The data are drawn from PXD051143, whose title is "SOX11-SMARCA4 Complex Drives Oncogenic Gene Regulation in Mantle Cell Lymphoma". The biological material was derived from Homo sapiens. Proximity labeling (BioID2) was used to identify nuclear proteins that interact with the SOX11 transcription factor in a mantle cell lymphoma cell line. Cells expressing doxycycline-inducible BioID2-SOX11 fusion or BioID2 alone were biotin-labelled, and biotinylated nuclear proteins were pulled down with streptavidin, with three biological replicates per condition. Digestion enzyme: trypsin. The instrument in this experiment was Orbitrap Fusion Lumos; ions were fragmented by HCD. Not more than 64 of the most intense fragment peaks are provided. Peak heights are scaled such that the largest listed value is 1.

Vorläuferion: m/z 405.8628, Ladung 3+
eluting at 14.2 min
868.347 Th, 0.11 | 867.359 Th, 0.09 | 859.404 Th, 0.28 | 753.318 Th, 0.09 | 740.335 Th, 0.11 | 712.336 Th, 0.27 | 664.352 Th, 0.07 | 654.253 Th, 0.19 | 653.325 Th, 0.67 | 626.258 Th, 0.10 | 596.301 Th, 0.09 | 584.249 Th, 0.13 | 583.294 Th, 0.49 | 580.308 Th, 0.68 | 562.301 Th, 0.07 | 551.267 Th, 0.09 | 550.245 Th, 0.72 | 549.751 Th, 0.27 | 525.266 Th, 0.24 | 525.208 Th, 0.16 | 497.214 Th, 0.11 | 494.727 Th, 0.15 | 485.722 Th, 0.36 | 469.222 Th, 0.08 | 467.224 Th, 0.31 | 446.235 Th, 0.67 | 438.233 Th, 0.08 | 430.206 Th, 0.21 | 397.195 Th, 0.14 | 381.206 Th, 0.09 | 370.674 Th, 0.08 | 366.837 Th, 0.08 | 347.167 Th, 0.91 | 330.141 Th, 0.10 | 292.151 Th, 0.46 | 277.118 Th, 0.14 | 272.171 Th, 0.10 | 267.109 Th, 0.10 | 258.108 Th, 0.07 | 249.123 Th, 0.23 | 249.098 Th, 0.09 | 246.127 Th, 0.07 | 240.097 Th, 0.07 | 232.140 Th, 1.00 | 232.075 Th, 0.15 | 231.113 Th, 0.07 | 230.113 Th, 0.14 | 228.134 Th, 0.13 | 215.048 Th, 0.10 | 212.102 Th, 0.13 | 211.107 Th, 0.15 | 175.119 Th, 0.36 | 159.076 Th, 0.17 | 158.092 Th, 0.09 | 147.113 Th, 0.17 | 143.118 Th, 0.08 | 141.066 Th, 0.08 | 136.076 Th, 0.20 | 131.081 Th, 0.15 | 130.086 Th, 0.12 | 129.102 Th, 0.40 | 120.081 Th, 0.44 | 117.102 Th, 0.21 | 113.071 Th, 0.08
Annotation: 175.119 (y1 +R), 232.140 (y2 +G), 347.167 (y3 +N(deam)), 446.235 (y4 +V), 583.294 (y5 +H), 292.151 (y5^2), 712.336 (y6 +E), 859.404 (y7 +F), 430.206 (y7^2), 494.727 (y8^2 +E), 228.134 (b2 +VQ), 158.092 (y1-NH3), 330.141 (y3-NH3), 485.722 (y8-H2O^2), 549.751 (y9-H2O^2), 550.245 (y9-NH3^2), 211.107 (b2-NH3), 753.318 (b6-NH3), 230.113 (internal QE-CO), 240.097 (internal QE-H2O), 249.098 (internal EH-H2O), 249.123 (internal EF-CO), 258.108 (internal QE), 267.109 (internal EH), 277.118 (internal EF), 120.081 (Imm-F)
Ranking:
1. VQEFEHVN(deam)GR, confident, 99%
Theoretical neutral mass: 1214.5680 Da
Mass error: -1.2 ppm
Protein match: Chromodomain-helicase-DNA-binding protein 4 (CHD4, Q14839)
Location: 1506-1515
Neutral mass: 1214.567 Da
Order not shown by the fragments: V1-Q2